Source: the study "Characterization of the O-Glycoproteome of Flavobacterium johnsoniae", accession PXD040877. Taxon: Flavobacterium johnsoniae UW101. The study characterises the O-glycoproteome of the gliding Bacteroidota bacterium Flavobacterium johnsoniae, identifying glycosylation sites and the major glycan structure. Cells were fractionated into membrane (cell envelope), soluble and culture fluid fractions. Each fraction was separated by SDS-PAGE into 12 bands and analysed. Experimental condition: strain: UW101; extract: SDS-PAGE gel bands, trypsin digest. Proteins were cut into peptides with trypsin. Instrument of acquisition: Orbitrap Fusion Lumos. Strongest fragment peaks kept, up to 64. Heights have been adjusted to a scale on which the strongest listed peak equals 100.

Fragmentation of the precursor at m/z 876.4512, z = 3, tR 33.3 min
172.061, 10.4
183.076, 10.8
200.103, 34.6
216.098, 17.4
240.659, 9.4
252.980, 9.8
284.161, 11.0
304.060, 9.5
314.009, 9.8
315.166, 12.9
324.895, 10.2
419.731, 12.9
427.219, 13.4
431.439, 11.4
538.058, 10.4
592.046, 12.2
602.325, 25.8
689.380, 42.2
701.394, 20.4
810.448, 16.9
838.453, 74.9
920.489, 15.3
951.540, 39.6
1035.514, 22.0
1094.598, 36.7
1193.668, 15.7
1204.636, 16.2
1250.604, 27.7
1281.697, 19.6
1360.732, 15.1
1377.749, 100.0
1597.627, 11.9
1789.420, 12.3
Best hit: KSQVFSTAADSQPSVE[+14.0157]IHVLQGER
Confidence: weak
Measured neutral mass: 2626.332 Da
Peak identities: int(SQ) at 216.098; int(PSV) at 284.161; int(SQV) at 315.166; y7++ at 419.731; int(PSVE[+14.0157]) at 427.219; y5 at 602.325; y12++ at 689.380; y6 at 701.394; y7 at 838.453; b9 at 920.489; y8 at 951.540; b10 at 1035.514; y9 at 1094.598; y10 at 1193.668; b12 at 1250.604; y12-NH3 at 1360.732; y12 at 1377.749